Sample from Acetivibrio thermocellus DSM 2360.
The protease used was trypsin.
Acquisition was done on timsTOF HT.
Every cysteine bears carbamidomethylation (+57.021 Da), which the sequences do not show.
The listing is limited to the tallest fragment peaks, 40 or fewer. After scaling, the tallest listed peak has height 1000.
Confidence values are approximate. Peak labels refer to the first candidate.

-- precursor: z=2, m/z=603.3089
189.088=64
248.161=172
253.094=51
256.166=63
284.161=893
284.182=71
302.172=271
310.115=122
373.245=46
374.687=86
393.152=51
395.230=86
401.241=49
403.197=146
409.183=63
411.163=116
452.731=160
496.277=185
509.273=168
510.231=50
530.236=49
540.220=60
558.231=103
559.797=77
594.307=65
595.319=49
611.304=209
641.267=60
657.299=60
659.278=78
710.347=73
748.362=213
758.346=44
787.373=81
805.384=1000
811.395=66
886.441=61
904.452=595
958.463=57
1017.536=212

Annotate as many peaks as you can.
y(2) (248.161) | y(3) (395.230) | y(4) (496.277) | y(5) (611.304) | y(6) (748.362) | y(6)++ (374.687) | y(7) (805.384) | y(7)++ (403.197) | y(8) (904.452) | y(8)++ (452.731) | y(9) (1017.536) | y(9)++ (509.273) | y(10)++ (559.797) | b(2) (189.088) | b(3) (302.172) | b(4) (401.241) | b(6) (595.319) | b(7) (710.347) | b(8) (811.395) | b(9) (958.463) | y(7)-H2O (787.373) | y(8)-H2O (886.441) | b(3)-H2O (284.161) | a(4) (373.245) | prec-H2O++ (594.307) | int HD (253.094) | int GHD (310.115) | int VGHD (409.183) | int GHDT (411.163)

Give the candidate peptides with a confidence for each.
STLVGHDTFTK
Confidence: 99%

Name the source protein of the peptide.
Streptavidin (P22629, Streptomyces avidinii), residues 146 to 156.

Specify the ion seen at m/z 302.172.
Ion b(3) is the peak at m/z 302.172: the first 3 residues (STL), charge 1+.

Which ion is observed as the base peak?
mz=805.384; ion=y(7); description=the last 7 residues (GHDTFTK), charge 1+